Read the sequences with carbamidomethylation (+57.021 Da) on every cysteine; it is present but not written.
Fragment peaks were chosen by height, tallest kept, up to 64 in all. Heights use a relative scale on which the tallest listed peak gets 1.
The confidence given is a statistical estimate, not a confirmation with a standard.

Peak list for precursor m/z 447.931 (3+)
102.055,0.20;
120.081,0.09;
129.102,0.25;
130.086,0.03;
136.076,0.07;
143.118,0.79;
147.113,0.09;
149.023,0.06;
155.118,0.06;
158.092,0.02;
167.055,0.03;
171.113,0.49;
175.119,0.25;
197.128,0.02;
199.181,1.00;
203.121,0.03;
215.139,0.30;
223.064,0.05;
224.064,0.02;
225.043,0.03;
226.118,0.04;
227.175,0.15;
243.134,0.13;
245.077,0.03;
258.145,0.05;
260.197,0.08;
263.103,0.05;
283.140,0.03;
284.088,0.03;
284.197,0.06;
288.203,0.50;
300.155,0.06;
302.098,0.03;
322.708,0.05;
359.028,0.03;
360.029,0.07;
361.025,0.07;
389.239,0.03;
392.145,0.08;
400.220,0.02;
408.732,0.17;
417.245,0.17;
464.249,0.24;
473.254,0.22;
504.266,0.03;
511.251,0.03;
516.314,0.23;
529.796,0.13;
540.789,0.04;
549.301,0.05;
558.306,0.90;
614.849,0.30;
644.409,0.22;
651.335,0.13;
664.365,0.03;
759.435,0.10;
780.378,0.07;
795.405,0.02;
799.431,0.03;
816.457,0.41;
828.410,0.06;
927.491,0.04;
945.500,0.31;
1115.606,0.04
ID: IIGLEGDKVEIR
Chance of being right: 0.99
Formula: C59H104N16O19 | Theoretical neutral mass: 1340.7664 Da | Cleavages seen: 11 of 11 | Protein's organism: Acetivibrio thermocellus | Order taken from the database: none
Fragment annotation:
102.055,0.20 [immonium E];
120.081,0.09 [?];
129.102,0.25 [?];
130.086,0.03 [?];
136.076,0.07 [?];
143.118,0.79 [internal IG-CO];
147.113,0.09 [?];
149.023,0.06 [?];
155.118,0.06 [?];
158.092,0.02 [y1-NH3];
167.055,0.03 [?];
171.113,0.49 [internal IG];
175.119,0.25 [y1];
197.128,0.02 [?];
199.181,1.00 [a2];
203.121,0.03 [?];
215.139,0.30 [internal LE-CO];
223.064,0.05 [?];
224.064,0.02 [?];
225.043,0.03 [?];
226.118,0.04 [?];
227.175,0.15 [b2];
243.134,0.13 [internal LE];
245.077,0.03 [?];
258.145,0.05 [?];
260.197,0.08 [?];
263.103,0.05 [?];
283.140,0.03 [?];
284.088,0.03 [internal EGD-H2O];
284.197,0.06 [b3];
288.203,0.50 [y2];
300.155,0.06 [internal GLE];
302.098,0.03 [internal EGD];
322.708,0.05 [y5++];
359.028,0.03 [?];
360.029,0.07 [?];
361.025,0.07 [?];
389.239,0.03 [?];
392.145,0.08 [?];
400.220,0.02 [y3-NH3];
408.732,0.17 [y7++];
417.245,0.17 [y3];
464.249,0.24 [y8-H2O++];
473.254,0.22 [y8++];
504.266,0.03 [?];
511.251,0.03 [?];
516.314,0.23 [y4];
529.796,0.13 [y9++];
540.789,0.04 [?];
549.301,0.05 [y10-H2O++];
558.306,0.90 [y10++];
614.849,0.30 [y11++];
644.409,0.22 [y5];
651.335,0.13 [?];
664.365,0.03 [?];
759.435,0.10 [y6];
780.378,0.07 [?];
795.405,0.02 [?];
799.431,0.03 [y7-NH3];
816.457,0.41 [y7];
828.410,0.06 [?];
927.491,0.04 [y8-H2O];
945.500,0.31 [y8];
1115.606,0.04 [y10]

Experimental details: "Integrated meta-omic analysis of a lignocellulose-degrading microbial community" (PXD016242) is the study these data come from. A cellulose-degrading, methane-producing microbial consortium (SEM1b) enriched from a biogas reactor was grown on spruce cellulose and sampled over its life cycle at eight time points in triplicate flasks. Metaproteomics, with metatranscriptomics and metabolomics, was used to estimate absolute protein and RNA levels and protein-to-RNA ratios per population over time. Experimental condition: organism: SEM1b microbial consortium (Ruminiclostridium thermocellum, Coprothermobacter proteolyticus, Methanothermobacter thermautotrophicus and others); material: cells from culture; medium: spruce cellulose medium; time: 13 h. The enzyme used for digestion was trypsin. Spectra were recorded on Q Exactive using HCD fragmentation.